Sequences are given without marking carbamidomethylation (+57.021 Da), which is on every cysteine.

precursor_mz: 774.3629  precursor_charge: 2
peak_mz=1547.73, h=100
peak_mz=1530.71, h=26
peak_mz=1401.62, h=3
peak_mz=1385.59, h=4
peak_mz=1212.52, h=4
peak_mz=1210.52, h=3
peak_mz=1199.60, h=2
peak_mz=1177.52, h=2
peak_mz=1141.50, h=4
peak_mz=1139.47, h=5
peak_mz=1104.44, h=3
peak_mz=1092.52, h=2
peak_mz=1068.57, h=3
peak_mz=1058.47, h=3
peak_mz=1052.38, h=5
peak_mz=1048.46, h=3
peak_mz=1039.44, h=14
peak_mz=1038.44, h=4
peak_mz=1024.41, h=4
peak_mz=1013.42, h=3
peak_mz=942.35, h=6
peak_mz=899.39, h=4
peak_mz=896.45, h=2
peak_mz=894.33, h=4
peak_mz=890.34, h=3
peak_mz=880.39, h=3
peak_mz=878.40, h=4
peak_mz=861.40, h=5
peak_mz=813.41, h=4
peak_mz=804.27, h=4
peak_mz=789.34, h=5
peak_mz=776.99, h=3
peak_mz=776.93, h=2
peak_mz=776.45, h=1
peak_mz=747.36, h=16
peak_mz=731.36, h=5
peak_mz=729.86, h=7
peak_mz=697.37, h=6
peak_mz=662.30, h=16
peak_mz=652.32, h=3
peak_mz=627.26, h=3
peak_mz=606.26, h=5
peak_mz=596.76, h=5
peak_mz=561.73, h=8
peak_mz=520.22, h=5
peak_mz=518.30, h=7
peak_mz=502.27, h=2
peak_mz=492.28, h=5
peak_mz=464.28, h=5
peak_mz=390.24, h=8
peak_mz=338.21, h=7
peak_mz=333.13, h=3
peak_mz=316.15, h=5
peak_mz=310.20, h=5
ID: (-17.03)-QIIATCMNDQKDK
Assignment confidence: 0.99
PTMs: cyclisation to pyroglutamate on the N-terminus
Chemical formula: C63H106N18O23S2
Calculated monoisotopic mass: 1546.7120 Da
Matched intensity: 53%
Organism: Arabidopsis thaliana
Precursor neutral mass: 1546.711 Da
Identified fragments: 338.21 b3; 390.24 y3; 492.28 b5-18; 518.30 y4; 561.73 y9-17^2; 596.76 y10-18^2; 652.32 b6-18; 662.30 y11^2; 747.36 y6; 878.40 y7; 1013.42 b9-17; 1038.44 y8; 1139.47 y9; 1210.52 y10; 1401.62 b12; 1547.73 precursor

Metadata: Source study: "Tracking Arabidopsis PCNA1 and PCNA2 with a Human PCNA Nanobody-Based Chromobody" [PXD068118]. Sample: Arabidopsis thaliana. Experimental condition: material: flower buds; genotype: pPCNA1-PCNA1-TagRFP expressing; treatment: pull-down with RFP-Trap; extract: formaldehyde cross-linked RFP-Trap immunoprecipitate. Proteins were digested with trypsin. Recorded on timsTOF Pro 2.